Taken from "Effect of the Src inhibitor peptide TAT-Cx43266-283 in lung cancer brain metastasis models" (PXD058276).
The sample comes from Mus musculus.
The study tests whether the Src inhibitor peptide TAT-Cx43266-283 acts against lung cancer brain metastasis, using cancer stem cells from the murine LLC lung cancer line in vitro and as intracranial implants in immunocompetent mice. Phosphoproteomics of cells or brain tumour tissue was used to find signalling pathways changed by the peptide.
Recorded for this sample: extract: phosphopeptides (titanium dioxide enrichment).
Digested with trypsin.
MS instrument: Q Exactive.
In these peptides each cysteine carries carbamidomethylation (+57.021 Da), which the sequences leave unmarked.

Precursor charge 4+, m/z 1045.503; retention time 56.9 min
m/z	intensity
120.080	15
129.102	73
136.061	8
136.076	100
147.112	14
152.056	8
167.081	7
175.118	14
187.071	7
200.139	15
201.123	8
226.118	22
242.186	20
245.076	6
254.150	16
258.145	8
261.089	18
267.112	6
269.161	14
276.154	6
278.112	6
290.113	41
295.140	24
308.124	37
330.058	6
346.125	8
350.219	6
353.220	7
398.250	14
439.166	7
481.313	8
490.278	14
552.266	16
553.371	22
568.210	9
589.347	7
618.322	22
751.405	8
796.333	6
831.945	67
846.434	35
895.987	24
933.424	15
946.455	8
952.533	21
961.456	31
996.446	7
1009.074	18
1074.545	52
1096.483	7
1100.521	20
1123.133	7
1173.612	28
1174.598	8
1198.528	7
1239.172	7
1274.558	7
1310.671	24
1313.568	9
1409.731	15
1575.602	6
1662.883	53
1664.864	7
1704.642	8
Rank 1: GSYMEVEDNRS(ph)QVETEDLILKPGVVHVIDIDRGEEK
Certainty: more likely than not, 80%
Competing matches: GSYMEVEDNRSQVET(ph)EDLILKPGVVHVIDIDRGEEK (less likely, 15%)
The doubt is over which residue is modified.
Protein: Aquaporin-4 (Aqp4, P55088) | Residues: 275-310
Peak labels for the first candidate: [(136.076, "imm. Y"), (129.102, "y1-H2O"), (831.945, "y15 2+"), (1662.883, "y15"), (1074.545, "y9"), (290.113, "b3-H2O"), (308.124, "b3"), (846.434, "y7"), (961.456, "y8"), (1173.612, "y10"), (895.987, "y16 2+"), (1310.671, "y11"), (618.322, "y5"), (952.533, "y17 2+"), (242.186, "int(LK)"), (1009.074, "y18 2+"), (261.089, "int(ME)"), (254.150, "int(PGV)"), (1409.731, "y12"), (490.278, "int(PGVVH)"), (147.112, "y1"), (568.210, "b5"), (1704.642, "b14"), (258.145, "y2-H2O"), (346.125, "int(TED)"), (589.347, "int(PGVVHV)"), (187.071, "int(GE)"), (353.220, "int(PGVV)"), (439.166, "b4"), (1123.133, "y20 2+"), (245.076, "int(ED)"), (276.154, "y2"), (1575.602, "b13"), (350.219, "int(HVI)")]